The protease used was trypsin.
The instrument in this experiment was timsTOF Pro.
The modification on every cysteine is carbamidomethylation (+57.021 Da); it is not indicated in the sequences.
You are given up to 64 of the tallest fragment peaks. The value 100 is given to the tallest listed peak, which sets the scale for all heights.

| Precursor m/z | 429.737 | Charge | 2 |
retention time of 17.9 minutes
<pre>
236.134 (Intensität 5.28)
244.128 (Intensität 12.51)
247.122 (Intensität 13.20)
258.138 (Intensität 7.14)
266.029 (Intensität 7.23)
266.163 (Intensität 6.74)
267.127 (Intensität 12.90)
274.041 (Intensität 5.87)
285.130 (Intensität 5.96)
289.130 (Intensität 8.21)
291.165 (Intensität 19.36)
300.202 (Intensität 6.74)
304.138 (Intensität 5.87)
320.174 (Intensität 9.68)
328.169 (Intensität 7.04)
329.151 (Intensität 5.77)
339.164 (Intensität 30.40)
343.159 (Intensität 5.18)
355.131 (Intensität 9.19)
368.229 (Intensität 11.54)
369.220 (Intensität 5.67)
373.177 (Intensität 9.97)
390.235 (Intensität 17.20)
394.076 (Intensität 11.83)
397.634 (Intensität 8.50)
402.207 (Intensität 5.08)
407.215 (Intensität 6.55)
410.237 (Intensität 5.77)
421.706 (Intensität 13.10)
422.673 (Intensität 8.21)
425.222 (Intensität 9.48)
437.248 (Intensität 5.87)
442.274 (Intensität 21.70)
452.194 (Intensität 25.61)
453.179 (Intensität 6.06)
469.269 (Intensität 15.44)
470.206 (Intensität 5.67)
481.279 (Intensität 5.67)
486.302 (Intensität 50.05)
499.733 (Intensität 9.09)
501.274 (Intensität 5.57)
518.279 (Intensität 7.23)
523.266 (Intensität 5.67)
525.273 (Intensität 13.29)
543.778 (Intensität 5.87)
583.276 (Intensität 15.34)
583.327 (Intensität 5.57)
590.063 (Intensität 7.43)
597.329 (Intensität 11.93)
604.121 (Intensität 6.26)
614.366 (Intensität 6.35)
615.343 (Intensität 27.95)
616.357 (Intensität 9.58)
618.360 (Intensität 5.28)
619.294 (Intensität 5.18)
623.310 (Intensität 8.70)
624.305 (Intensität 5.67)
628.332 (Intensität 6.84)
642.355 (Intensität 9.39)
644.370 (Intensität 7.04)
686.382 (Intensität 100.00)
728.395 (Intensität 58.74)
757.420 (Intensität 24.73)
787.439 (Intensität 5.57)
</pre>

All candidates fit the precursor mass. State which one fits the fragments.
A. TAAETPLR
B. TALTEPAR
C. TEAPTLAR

A = TAAETPLR. Totals of matched b and y ions: 6 for A, 2 for B and 1 for C.

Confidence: 98%
Assignments:
y4 486.30
y5 +E 615.34
y6 +A 686.38
y7 +A 757.42
b3 +TAA 244.13
b4 +E 373.18
y3-NH3 368.23
y4-NH3 469.27
y5-H2O 597.33